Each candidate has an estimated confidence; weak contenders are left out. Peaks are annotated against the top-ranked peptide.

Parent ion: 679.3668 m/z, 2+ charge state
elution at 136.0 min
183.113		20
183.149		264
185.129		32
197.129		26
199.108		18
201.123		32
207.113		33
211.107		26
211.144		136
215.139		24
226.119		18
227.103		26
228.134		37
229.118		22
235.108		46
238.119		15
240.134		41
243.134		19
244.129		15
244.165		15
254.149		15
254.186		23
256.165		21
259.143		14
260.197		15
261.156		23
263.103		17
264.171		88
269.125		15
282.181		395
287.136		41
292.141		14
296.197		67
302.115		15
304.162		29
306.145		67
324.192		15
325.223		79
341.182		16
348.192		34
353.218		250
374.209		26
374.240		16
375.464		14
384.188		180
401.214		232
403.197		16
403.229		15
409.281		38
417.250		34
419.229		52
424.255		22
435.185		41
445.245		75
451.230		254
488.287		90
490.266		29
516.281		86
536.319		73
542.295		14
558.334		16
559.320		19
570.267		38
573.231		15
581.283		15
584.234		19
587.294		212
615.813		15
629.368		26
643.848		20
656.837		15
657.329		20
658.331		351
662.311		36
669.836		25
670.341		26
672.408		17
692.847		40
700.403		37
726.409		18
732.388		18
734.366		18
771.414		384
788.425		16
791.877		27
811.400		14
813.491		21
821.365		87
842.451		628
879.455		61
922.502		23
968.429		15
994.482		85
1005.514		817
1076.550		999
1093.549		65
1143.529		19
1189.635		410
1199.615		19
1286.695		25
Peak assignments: 183.149 internal PI-CO; 185.129 internal IA; 199.108 internal PE-CO; 207.113 internal AY-CO; 211.144 internal PI; 227.103 internal PE; 235.108 internal AY; 254.186 a3; 256.165 internal ALA; 264.171 b3-H2O; 282.181 b3; 287.136 y2-NH3; 304.162 y2; 306.145 internal AYA; 325.223 a4; 348.192 internal IAY; 353.218 b4; 384.188 y3-NH3; 401.214 y3; 419.229 internal IAYA; 445.245 internal PIAY; 488.287 a5; 516.281 b5; 570.267 y4-NH3; 587.294 y4; 629.368 internal PIAYAL; 643.848 y11²⁺; 658.331 y5; 672.408 a7; 700.403 b7; 771.414 y6; 842.451 y7; 1005.514 y8; 1076.550 y9; 1189.635 y10; 1286.695 y11
Putative IDs:
1. APIAYALAWPER, firm, 99%
Molecular formula: C65H96N16O16
Matched intensity: 77%
Neutral mass: 1356.719 Da

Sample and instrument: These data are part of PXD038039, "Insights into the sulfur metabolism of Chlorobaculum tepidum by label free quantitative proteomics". The sample was obtained from Chlorobaculum tepidum TLS. Conditions of this sample: material: whole cell lysate; time: 20 hours post incubation. Cleaved with trypsin. MS2 fragmentation method: HCD.